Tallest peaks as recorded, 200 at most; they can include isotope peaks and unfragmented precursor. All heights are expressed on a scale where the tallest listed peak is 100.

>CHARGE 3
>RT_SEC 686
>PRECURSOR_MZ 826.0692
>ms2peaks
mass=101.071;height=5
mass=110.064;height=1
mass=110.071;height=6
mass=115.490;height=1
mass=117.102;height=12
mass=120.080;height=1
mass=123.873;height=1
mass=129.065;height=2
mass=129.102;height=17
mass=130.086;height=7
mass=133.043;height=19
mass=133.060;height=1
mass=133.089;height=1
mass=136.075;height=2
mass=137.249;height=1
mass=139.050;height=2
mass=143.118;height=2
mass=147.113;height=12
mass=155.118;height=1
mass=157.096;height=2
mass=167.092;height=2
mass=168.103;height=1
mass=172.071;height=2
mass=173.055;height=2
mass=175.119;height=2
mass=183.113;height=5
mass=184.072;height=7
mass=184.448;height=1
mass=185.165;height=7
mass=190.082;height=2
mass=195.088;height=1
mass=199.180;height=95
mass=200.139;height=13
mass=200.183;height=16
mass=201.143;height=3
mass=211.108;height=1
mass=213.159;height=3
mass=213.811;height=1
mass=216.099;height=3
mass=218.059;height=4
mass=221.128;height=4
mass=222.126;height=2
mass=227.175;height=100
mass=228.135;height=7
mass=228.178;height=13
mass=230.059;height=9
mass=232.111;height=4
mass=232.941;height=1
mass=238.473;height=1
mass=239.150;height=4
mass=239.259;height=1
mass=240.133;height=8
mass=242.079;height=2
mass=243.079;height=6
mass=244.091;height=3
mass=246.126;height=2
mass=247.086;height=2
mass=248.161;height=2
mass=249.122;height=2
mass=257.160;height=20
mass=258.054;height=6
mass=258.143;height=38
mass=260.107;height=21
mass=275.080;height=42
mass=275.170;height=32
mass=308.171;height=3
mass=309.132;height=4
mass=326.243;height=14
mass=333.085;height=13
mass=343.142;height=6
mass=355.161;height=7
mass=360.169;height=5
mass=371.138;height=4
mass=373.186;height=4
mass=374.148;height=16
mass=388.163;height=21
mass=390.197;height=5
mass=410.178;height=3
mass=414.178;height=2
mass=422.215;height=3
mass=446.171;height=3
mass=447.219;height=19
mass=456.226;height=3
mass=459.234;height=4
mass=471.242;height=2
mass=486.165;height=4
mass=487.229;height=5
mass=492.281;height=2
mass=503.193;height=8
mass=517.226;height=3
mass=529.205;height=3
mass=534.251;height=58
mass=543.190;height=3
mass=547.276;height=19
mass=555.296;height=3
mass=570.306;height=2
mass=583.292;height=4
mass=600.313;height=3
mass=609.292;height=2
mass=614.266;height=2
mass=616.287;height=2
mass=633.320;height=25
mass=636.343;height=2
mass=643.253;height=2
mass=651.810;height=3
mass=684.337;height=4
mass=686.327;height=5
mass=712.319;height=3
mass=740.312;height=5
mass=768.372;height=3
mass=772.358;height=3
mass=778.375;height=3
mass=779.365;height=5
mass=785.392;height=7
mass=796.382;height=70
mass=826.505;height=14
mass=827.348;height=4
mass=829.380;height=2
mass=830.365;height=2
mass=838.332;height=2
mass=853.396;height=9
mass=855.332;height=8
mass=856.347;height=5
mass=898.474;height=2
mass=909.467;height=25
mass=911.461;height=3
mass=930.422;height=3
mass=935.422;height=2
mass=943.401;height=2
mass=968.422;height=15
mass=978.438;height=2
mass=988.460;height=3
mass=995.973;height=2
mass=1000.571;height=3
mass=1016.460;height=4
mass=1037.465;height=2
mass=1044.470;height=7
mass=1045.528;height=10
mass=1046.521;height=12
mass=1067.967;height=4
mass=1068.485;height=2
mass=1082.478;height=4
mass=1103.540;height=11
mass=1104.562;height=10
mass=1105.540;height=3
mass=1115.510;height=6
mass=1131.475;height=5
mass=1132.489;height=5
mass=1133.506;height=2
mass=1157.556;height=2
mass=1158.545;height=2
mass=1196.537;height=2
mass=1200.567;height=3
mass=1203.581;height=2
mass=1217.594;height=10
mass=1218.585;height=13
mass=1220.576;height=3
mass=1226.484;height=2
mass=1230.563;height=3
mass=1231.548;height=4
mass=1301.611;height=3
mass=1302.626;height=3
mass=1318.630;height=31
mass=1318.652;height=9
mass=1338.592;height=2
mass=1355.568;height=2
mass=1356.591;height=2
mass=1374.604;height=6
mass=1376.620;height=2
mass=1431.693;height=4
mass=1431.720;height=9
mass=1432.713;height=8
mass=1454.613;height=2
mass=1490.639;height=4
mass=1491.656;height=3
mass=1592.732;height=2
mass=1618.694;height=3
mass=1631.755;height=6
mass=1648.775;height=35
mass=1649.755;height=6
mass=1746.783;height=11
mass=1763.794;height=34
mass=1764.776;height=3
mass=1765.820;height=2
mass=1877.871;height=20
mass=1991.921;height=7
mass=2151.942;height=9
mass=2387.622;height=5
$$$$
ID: LLVC(+57.02)NIDGC(+57.02)LTNGHIYVSGDQK
Match probability: 99%
Molecular formula: C105H170N30O35S2 | Calculated monoisotopic mass: 2475.1886 Da | Error: -1.2 ppm | Bonds covered: 19 of 21 | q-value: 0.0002 | Observed mass: 2475.186 Da
Interpreted peaks:
227.18,b2
199.18,a2
796.38,y7
534.25,y5
275.08,C(+57.02)N internal
258.14,y2-NH3
1648.78,y15
1763.79,y16
275.17,y2
1318.63,y12
909.47,y8
633.32,y6
260.11,VC(+57.02) internal
388.16,C(+57.02)NI internal
257.16,y2-H2O
133.04,imm. C(cam)
447.22,y4
129.10,y1-H2O
374.15,VC(+57.02)N internal
200.18,a2 isotope
326.24,b3
228.18,b2 isotope
200.14,NI-CO internal
333.09,DGC(+57.02) internal
1046.52,y9
147.11,y1
1103.54,y10
1746.78,y16-NH3
1217.59,y11
1431.72,y13
1432.71,y13 isotope
503.19,C(+57.02)NID internal
130.09,y1-NH3
185.17,LV-CO internal
228.14,NI internal
110.07,imm. H
1631.76,y15-NH3
487.23,LVC(+57.02)N internal
390.20,y3
101.07,imm. Q
232.11,VC(+57.02)-CO internal
583.29,b5-NH3
309.13,NGH internal
218.06,GC(+57.02) internal
308.17,GHI internal
1301.61,y12-NH3
410.18,TNGH internal
216.10,TN internal
422.22,NGHI internal
778.38,y7-H2O
517.23,y5-NH3
244.09,DQ internal
213.16,LV internal
1200.57,y11-NH3
600.31,b5
446.17,IDGC(+57.02) internal
201.14,NI-CO internal isotope
995.97,y18++
136.08,imm. Y
609.29,y11++
173.06,DG internal
172.07,NG internal
167.09,GH-CO internal
247.09,C(+57.02)N-CO internal
616.29,y6-NH3
195.09,GH internal

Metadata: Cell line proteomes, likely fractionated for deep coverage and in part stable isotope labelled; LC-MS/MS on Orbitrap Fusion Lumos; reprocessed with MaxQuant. For digestion, trypsin was used. Instrument | Orbitrap Fusion Lumos.